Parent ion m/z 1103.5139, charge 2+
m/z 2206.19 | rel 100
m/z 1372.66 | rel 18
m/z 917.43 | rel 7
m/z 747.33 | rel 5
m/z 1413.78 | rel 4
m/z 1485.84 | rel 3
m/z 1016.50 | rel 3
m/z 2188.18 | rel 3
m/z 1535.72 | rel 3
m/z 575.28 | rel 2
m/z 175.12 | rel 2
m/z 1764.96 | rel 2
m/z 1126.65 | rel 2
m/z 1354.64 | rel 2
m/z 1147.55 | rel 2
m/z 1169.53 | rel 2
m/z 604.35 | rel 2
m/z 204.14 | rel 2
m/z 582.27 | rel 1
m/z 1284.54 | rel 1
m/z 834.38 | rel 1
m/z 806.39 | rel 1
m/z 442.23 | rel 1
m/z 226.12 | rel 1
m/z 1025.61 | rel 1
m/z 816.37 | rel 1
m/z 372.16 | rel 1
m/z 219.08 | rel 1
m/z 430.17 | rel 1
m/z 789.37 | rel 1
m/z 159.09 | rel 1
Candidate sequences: {"IGAGWDAYPQMVGIGDANADGK": 0.90}
Modifications: none
Monoisotopic mass: 2205.0161 Da
Precursor error: -1.3 ppm
Backbone bonds with an ion: 8 of 21
From protein: VCBS repeat-containing protein (SRIMR7_07500, A0ABY3YVY3)
Precursor neutral mass: 2205.013 Da
Order not shown by the fragments: I1-A7, P9-Q10, G13-I14, G15-D16, A17-D20, G21-K22
Marked peaks:
m/z 2206.19 | rel 100 | assignment ?
m/z 1372.66 | rel 18 | assignment y14
m/z 917.43 | rel 7 | assignment y10
m/z 747.33 | rel 5 | assignment y8
m/z 1413.78 | rel 4 | assignment ?
m/z 1485.84 | rel 3 | assignment ?
m/z 1016.50 | rel 3 | assignment y11
m/z 2188.18 | rel 3 | assignment ?
m/z 1535.72 | rel 3 | assignment y15
m/z 575.28 | rel 2 | assignment y6
m/z 175.12 | rel 2 | assignment ?
m/z 1764.96 | rel 2 | assignment ?
m/z 1126.65 | rel 2 | assignment ?
m/z 1354.64 | rel 2 | assignment y14-H2O
m/z 1147.55 | rel 2 | assignment y12
m/z 1169.53 | rel 2 | assignment ?
m/z 604.35 | rel 2 | assignment ?
m/z 204.14 | rel 2 | assignment y2
m/z 582.27 | rel 1 | assignment b6-H2O
m/z 1284.54 | rel 1 | assignment ?
m/z 834.38 | rel 1 | assignment b8
m/z 806.39 | rel 1 | assignment a8
m/z 442.23 | rel 1 | assignment ?
m/z 226.12 | rel 1 | assignment ?
m/z 1025.61 | rel 1 | assignment ?
m/z 816.37 | rel 1 | assignment b8-H2O
m/z 372.16 | rel 1 | assignment ?
m/z 219.08 | rel 1 | assignment ?
m/z 430.17 | rel 1 | assignment int AGWD
m/z 789.37 | rel 1 | assignment ?
m/z 159.09 | rel 1 | assignment imm. W

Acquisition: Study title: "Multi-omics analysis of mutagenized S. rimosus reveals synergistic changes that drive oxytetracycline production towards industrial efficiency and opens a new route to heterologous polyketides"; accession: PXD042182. This sample is of Streptomyces rimosus subsp. rimosus origin. The sample: material: cells. Enzyme: trypsin. Mass spectrometer used: Q Exactive HF. Multiply charged fragments may be listed at their singly charged m/z, since the data were charge-deconvoluted.